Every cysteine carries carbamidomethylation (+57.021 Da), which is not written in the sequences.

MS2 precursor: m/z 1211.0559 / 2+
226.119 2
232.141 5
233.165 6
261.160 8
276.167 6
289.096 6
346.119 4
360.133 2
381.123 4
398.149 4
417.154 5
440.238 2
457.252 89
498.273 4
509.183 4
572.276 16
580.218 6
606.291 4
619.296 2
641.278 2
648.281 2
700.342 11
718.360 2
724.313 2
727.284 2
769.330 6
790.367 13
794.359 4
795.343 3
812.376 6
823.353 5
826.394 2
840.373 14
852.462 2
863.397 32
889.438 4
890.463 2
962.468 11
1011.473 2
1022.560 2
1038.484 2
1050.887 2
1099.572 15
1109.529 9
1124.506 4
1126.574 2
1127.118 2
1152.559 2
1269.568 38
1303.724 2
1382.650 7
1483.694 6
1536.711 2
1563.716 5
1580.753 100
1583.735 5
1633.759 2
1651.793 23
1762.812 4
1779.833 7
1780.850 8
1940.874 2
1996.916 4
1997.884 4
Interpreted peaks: 226.119 is int(PQ), 232.141 is y2, 233.165 is a2, 261.160 is b2, 289.096 is int(CQ), 346.119 is int(GCQ), 360.133 is int(CQA), 381.123 is int(YGC), 417.154 is int(GCQA), 457.252 is y4, 509.183 is int(YGCQ), 572.276 is y5, 641.278 is b5, 700.342 is y6, 718.360 is int(PTICFV), 769.330 is b6, 812.376 is a7, 823.353 is b7-NH3, 826.394 is y14^2, 840.373 is b7, 863.397 is y7, 962.468 is y8, 1038.484 is b9, 1109.529 is y9, 1269.568 is y10, 1382.650 is y11, 1483.694 is y12, 1563.716 is y13-NH3, 1580.753 is y13, 1633.759 is y14-H2O, 1651.793 is y14, 1762.812 is y15-NH3, 1779.833 is y15, 1780.850 is y15 13C, 1996.916 is y17
Likeliest peptide: FLYGCQAPTICFVYQDPQGR via the M+1 peak, 90%
Source protein: DNA damage-binding protein 1 (DDB1, Q16531)
Protein positions: 169-188
Residues the ladder does not order: F1-L2, G4-C5, P17-Q18, G19-R20

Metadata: In terms of species, the sample is from Homo sapiens. Sample conditions: material: cell lysate tryptic digest; method: 1D RP UHPLC-MS/MS, 480 min gradient. Protease used: trypsin. The fragments were produced by HCD.